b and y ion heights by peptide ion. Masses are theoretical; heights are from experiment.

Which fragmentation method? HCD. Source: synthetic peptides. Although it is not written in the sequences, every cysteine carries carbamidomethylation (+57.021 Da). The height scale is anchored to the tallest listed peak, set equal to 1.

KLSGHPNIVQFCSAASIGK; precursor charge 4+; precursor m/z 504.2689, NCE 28
[
147.113 0.060 y1
204.134 0.150 y2
316.187 0.020 b9+++
317.182 0.010 y7++
317.218 0.070 y3
358.873 0.050 b10+++
367.701 0.060 b7++
397.197 0.040 y8++
404.250 0.120 y4
424.243 0.300 b8++
470.731 0.010 y9++
473.777 0.410 b9++
475.287 0.290 y5
523.299 0.090 b5
537.806 1.000 b10++
546.325 0.180 y6
611.341 0.280 b11++
633.357 0.690 y7
691.356 0.050 b12++
734.872 0.010 b13++
793.387 0.170 y8
847.478 0.040 b8
940.456 0.040 y9
946.547 0.080 b9
1074.605 0.030 b10
]

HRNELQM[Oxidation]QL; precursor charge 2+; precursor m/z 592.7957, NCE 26
[
260.160 0.150 y2
294.167 0.120 b2
389.701 0.170 b6++
407.196 0.240 y3
408.210 0.060 b3
463.219 0.500 b7++
527.248 1.000 b8++
535.254 0.090 y4
537.253 0.160 b4
648.339 0.030 y5
650.337 0.370 b5
778.395 0.510 b6
891.424 0.020 y7
925.431 0.350 b7
1047.525 0.050 y8
1053.489 0.020 b8
]

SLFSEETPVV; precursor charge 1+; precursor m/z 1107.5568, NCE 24
[
314.207 0.210 y3
348.192 0.020 b3
415.255 0.250 y4
435.224 0.020 b4
544.298 0.050 y5
564.266 0.060 b5
693.309 0.170 b6
760.372 0.050 y7
794.357 1.000 b7
891.409 0.050 b8
907.441 0.040 y8
990.478 0.220 b9
]

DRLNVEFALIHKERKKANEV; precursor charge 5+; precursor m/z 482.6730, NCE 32
[
118.086 0.110 y1
250.135 0.080 b4++
272.135 0.230 b2
299.669 0.020 b5++
385.219 0.180 b3
413.570 0.030 y10+++
422.754 0.010 y7++
451.265 0.040 y11+++
487.275 0.020 y8++
488.960 0.120 y12+++
499.262 1.000 b4
512.639 0.200 y13+++
551.322 0.070 y9++
560.304 0.070 y5
561.662 0.340 y14+++
598.331 0.320 b5
604.676 0.050 y15+++
619.852 0.300 y10++
676.394 0.230 y11++
688.399 0.010 y6
727.373 0.040 b6
732.936 0.210 y12++
768.454 0.190 y13++
841.989 0.040 y14++
973.543 0.020 y8
1101.637 0.020 y9
]

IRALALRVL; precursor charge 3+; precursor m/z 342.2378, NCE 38
[
132.102 0.057 y1
171.118 0.019 b3++
231.170 0.076 y2
270.192 1.000 b2
341.230 0.830 b3
387.271 0.660 y3
397.772 0.038 b7++
454.314 0.377 b4
456.311 0.057 y8++
500.355 0.773 y4
525.351 0.170 b5
571.393 0.566 y5
638.435 0.038 b6
]

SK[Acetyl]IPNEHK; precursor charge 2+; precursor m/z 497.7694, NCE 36
[
147.113 0.030 y1
258.145 1.000 b2
284.172 0.230 y2
312.659 0.020 y5++
371.229 0.100 b3
413.214 0.060 y3
527.257 0.080 y4
624.310 0.790 y5
737.394 0.230 y6
]

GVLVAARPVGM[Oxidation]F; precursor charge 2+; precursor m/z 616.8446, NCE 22
[
157.097 0.100 b2
166.086 0.200 y1
270.181 0.820 b3
313.122 0.030 y2
369.250 0.380 b4
370.143 0.110 y3
440.287 0.210 b5
482.258 0.120 y9++
511.324 0.090 b6
534.305 0.130 b11++
538.800 0.230 y10++
566.264 0.410 y5
667.425 0.470 b7
722.365 0.200 y6
793.403 0.450 y7
863.546 0.130 b9
864.440 1.000 y8
920.568 0.030 b10
963.508 0.360 y9
1076.592 0.060 y10
]

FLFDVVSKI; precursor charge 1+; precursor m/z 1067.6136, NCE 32
[
260.197 0.200 y2
261.160 0.850 b2
347.229 0.300 y3
408.228 0.140 b3
446.297 0.220 y4
523.255 1.000 b4
545.366 0.100 y5
622.324 0.500 b5
721.392 0.110 b6
807.461 0.040 y7
808.424 0.040 b7
936.519 0.050 b8
]

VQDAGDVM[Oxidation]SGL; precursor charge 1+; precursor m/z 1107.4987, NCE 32
[
228.134 0.660 b2
276.155 0.070 y3
343.161 1.000 b3
414.198 0.260 b4
423.191 0.760 y4
471.220 0.090 b5
522.259 0.250 y5
586.247 1.000 b6
637.286 0.080 y6
685.315 0.510 b7
694.308 0.100 y7
765.345 0.130 y8
832.351 0.180 b8
880.372 0.160 y9
976.404 0.080 b10
]